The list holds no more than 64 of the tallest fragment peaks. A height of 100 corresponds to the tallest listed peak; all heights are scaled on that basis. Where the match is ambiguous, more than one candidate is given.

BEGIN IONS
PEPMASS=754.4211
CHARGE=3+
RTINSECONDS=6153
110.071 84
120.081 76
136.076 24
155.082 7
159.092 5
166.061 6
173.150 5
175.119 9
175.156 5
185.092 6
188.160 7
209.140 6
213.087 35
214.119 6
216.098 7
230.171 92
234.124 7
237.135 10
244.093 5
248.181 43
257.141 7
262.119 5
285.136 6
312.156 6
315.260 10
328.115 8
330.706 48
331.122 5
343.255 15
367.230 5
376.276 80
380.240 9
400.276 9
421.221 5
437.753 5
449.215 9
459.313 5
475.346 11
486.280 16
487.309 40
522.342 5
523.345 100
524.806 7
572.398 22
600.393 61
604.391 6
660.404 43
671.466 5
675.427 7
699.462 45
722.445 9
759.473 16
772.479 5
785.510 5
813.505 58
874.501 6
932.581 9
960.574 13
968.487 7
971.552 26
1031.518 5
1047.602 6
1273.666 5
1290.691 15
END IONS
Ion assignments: 376.276 is y1; 523.345 is y2; 660.404 is y3; 330.706 is y3++; 759.473 is y4; 380.240 is y4++; 874.501 is y5; 437.753 is y5++; 971.552 is y6; 486.280 is y6++; 343.255 is b1; 400.276 is b2; 487.309 is b3; 600.393 is b4; 699.462 is b5; 813.505 is b6; 960.574 is b7; 1047.602 is b8; 1290.691 is b10; 1273.666 is b10-NH3; 315.260 is a1; 459.313 is a3; 572.398 is a4; 671.466 is a5; 785.510 is a6; 932.581 is a7; 185.092 is internal DP-CO; 209.140 is internal VH-CO; 213.087 is internal DP; 214.119 is internal VN; 216.098 is internal SQ; 234.124 is internal NF-CO; 237.135 is internal VH; 244.093 is internal QD; 257.141 is internal HF-CO; 262.119 is internal NF; 285.136 is internal HF; 312.156 is internal PDV; 328.115 is internal DPD; 449.215 is internal PDVH; 110.071 is imm H; 120.081 is imm F; 230.171 is whole tag
Suggested sequence: [+229.1629]-LGSIVNFSQDPDVHFK[+229.1629]
ID confidence: very likely, 90%
Chemical formula: C98[13C]8H163N23[15N]2O29 | Matched intensity: 85% | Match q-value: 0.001 | Taxon: Homo sapiens | Termini: one end was not made by the enzyme

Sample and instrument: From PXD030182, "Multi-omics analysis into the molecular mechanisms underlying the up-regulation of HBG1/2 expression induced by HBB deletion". Sample from Homo sapiens. FASP trypsin digestion, 6-plex TMT labelling, HPLC peptide fractionation, TiO2 phosphopeptide enrichment; nano-LC (EASY-nLC 1000) C18 gradient with formic acid/acetonitrile, Orbitrap Exploris 480, DDA top-15 HCD. Experimental condition: strain: HUDEP2; material: cells; mixed conditions: wild type and HBB knockout. The enzyme used for digestion was trypsin. Method used for fragmentation: HCD.